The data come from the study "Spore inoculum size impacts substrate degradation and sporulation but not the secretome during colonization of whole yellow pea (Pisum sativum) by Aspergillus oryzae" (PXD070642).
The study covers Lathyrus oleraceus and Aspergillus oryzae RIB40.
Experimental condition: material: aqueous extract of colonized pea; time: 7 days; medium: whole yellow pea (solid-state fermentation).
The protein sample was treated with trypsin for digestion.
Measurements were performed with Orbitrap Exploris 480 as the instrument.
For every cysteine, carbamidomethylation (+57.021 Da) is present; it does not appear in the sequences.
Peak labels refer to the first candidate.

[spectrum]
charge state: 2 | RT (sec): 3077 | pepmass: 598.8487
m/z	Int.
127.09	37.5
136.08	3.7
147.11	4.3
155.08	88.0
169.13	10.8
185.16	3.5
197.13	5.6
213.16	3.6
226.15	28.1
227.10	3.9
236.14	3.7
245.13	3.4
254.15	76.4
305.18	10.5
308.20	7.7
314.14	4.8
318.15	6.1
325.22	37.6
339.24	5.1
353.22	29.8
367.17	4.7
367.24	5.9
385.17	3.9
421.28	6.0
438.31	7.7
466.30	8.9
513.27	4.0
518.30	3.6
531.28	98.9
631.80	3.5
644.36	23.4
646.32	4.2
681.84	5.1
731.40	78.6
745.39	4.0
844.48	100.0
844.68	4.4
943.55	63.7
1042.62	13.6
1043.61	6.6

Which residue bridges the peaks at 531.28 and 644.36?
The residue mass of leucine or isoleucine (L/I) is 113.08, which matches the gap of 113.08.

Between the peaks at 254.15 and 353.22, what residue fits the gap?
Spacing 99.07 -> valine (V), residue mass 99.07.

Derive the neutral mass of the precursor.
1195.683 Da; that is (m/z − 1.00728) times 2.

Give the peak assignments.
147.11 = y1+ +K, 305.18 = y3+ +SA, 531.28 = y5+ +PE, 644.36 = y6+ +I, 731.40 = y7+ +S, 844.48 = y8+ +I, 943.55 = y9+ +V, 1042.62 = y10+ +V, 155.08 = b2+ +GP, 254.15 = b3+ +V, 353.22 = b4+ +V, 466.30 = b5+ +I, 513.27 = y5-H2O+, 236.14 = b3-H2O+, 127.09 = a2+, 226.15 = a3+, 325.22 = a4+, 438.31 = a5+, 169.13 = int PV-CO, 185.16 = int VI-CO, 197.13 = int PV, 213.16 = int VI, 227.10 = int PE, 314.14 = int PES, 385.17 = int PESA

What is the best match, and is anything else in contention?
GPVVISIPESAK [0.99]

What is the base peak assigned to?
Ion y8+ is the peak at m/z 844.48: the last 8 residues (ISIPESAK), charge 1+.

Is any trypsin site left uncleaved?
None were missed.